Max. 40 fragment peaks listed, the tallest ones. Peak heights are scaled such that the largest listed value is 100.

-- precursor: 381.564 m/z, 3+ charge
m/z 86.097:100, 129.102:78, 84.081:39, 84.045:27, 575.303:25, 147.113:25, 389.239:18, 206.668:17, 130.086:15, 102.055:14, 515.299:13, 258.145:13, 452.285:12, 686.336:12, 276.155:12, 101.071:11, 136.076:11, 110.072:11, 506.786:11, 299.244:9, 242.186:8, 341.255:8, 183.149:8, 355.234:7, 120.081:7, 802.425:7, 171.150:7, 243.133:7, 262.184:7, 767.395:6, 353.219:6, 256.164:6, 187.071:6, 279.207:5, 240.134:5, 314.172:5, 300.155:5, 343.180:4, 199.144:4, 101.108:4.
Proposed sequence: IKVVQGELEK
Match confidence: almost certain
Chemical formula: C51H91N13O16 | Theoretical neutral mass: 1141.6707 Da | Matched intensity: 79% | Bond coverage: 7 of 9 | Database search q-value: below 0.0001 | Source protein: Tropomyosin (NEMVEDRAFT_v1g210012, A7SC63) | Protein's organism: Nematostella vectensis
Annotated peaks: 86.097 = imm L/I, 129.102 = y1-H2O, 84.081 = imm K-NH3, 84.045 = imm E-H2O, 575.303 = y5, 147.113 = y1, 389.239 = y3, 130.086 = y1-NH3, 102.055 = imm E, 515.299 = y9²⁺, 258.145 = y2-H2O, 686.336 = y6-NH3, 276.155 = y2, 101.071 = imm Q, 506.786 = y9-NH3²⁺, 242.186 = b2, 341.255 = b3, 802.425 = y7, 171.150 = internal VV-CO, 243.133 = internal EL, 187.071 = internal GE, 300.155 = internal GEL, 343.180 = y6-H2O²⁺, 199.144 = internal VV, 101.108 = imm K

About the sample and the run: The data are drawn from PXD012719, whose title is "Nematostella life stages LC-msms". Source species: Nematostella vectensis. Peptides were produced with trypsin as the protease. Instrument used: Q Exactive. Fragmentation used: HCD.